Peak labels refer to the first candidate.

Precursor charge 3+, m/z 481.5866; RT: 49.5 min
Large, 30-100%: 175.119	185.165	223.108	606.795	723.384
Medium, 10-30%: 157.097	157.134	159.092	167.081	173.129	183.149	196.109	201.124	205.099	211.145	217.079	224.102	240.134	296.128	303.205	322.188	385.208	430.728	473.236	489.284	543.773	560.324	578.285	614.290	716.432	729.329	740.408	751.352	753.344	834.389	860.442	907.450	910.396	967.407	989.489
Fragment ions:
303.21 y3 +GVK
489.28 y4 +W
560.32 y5 +A
723.38 y6 +Y
860.44 y7 +H
430.73 y7²⁺
989.49 y8 +E
543.77 y9²⁺ +P
578.29 y10-H2O²⁺
606.80 y11-H2O²⁺
185.17 a2
159.09 imm W
Top candidate: VIGSPEHYAWGVK - 99%
Theoretical neutral mass: 1441.7354 Da
Matched intensity: 39%
Bonds covered: 7 of 12
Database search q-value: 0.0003
Measured neutral mass: 1441.738 Da
Order not shown by the fragments: V1-S4, G11-K13

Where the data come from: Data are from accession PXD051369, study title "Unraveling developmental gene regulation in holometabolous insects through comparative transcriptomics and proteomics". The material is from Bombyx mori. The peptides come from proteins digested with trypsin. Precursors were fragmented using HCD; instrument: Orbitrap Exploris 480.